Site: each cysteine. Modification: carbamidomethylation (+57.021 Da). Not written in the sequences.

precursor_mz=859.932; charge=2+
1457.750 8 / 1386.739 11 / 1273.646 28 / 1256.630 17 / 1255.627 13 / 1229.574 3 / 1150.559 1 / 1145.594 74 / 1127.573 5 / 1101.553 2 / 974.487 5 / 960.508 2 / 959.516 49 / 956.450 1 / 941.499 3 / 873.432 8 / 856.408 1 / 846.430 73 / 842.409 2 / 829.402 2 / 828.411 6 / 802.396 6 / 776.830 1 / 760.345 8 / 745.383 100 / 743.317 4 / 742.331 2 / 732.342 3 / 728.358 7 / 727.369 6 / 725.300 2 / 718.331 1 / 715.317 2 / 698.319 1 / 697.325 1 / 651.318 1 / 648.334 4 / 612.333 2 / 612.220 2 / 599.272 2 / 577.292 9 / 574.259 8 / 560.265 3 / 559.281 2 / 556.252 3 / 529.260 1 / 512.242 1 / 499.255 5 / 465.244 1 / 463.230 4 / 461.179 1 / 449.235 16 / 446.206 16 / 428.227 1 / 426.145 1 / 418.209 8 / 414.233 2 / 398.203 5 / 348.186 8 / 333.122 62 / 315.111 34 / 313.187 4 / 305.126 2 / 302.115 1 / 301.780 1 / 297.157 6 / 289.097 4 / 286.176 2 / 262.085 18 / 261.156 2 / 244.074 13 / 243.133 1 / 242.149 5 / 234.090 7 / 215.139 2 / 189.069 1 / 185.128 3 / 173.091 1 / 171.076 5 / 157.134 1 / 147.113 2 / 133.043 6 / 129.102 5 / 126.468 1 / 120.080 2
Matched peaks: y(1)-H2O 129.102, a(1) 133.043, y(1) 147.113, int(AL-CO) 157.134, int(TA) 173.091, int(AL) 185.128, int(LT) 215.139, a(2) 234.090, int(LQ) 242.149, b(2)-H2O 244.074, y(2) 261.156, b(2) 262.085, int(TAL) 286.176, int(PAQ) 297.157, a(3) 305.126, int(ALQ) 313.187, b(3)-H2O 315.111, b(3) 333.122, y(3) 348.186, int(TPAQ) 398.203, int(TALQ) 414.233, a(4) 418.209, int(LQW) 428.227, b(4) 446.206, y(4) 449.235, b(5)-H2O 556.252, y(5)-H2O 559.281, y(5)-NH3 560.265, b(5) 574.259, y(5) 577.292, y(6) 648.334, y(7)-H2O 727.369, y(7)-NH3 728.358, b(6)-H2O 742.331, b(6)-NH3 743.317, y(7) 745.383, b(6) 760.345, y(8)-H2O 828.411, y(8)-NH3 829.402, y(8) 846.430, b(7)-NH3 856.408, b(7) 873.432, y(9)-H2O 941.499, y(9) 959.516, y(10)-H2O 1127.573, y(10) 1145.594, y(11)-NH3 1256.630, y(11) 1273.646, y(12) 1386.739
Best candidate: CTALQWLTPAQTSNK
Reliability: very strong
Elemental formula: C74H119N21O24S | Cleavages seen: 13 of 14 | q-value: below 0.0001

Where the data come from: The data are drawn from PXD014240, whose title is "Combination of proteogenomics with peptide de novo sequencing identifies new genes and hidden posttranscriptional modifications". Species sampled: Sordaria macrospora. Conditions of this sample: strain: R19027 (wild type); genotype: wild type; genome: PRJNA391581; material: mycelium; time: 7 days; medium: BMM liquid medium; method: trypsin digestion, pH 8. Enzymatic digestion was performed using trypsin.